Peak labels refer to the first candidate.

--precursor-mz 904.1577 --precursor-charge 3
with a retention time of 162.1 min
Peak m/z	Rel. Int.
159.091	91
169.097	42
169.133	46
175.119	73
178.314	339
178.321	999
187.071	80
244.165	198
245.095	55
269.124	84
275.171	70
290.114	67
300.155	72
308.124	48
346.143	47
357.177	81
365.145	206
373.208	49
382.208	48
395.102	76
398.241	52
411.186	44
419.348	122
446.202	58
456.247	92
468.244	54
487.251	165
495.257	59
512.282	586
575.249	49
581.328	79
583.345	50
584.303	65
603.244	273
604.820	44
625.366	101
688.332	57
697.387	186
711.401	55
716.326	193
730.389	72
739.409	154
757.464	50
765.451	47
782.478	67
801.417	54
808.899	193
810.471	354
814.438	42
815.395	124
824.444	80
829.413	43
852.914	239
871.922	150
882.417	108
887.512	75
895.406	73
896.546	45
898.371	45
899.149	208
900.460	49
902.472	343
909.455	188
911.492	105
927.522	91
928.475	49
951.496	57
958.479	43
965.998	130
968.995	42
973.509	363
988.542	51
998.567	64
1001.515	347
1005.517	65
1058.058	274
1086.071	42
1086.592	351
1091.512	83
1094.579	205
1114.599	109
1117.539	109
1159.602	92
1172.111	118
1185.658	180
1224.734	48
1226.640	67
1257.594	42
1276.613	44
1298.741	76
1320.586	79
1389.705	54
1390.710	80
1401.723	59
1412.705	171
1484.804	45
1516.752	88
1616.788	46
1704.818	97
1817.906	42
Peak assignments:
mz,ion
512.28,y5
973.51,y9
810.47,b8
1086.59,y10
902.47,y8
603.24,PM(+15.99)TAGE internal
244.17,y2
697.39,b7
1185.66,y11
1412.71,b14
739.41,y7
625.37,y6
456.25,b5
269.12,PGN internal
357.18,b4
1298.74,y12
300.16,b3
1226.64,b12
782.48,a8
584.30,b6
495.26,y5-NH3
398.24,GVQL internal
382.21,NLPG internal
346.14,PM(+15.99)T internal
1484.80,y14
Top candidate: VAEGVQLLPM(+15.99)TAGEIVLAYNLPGNPK, 0.99
Modifications: oxidation on M10
Monoisotopic mass: 2709.4411 Da
Precursor error: +3.7 ppm
Intensity explained: 34%
Bonds covered: 16 of 25
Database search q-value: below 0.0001
Measured neutral mass: 2709.451 Da
Likely also present: ELKDIIAILGMDELSEADKQLVNR (3+), giving y1 175.12, y6 757.46, b8 896.55, y10 1159.60, y12 1401.72, y13 1516.75, y15 1704.82, y16 1817.91

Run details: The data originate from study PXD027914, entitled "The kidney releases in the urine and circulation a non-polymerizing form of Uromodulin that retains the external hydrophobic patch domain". Recorded for this sample: organism: Homo sapiens; method: Orbitrap Fusion Lumos, trypsin digest, EThcD. Digested with trypsin. MS2 fragmentation method: HCD.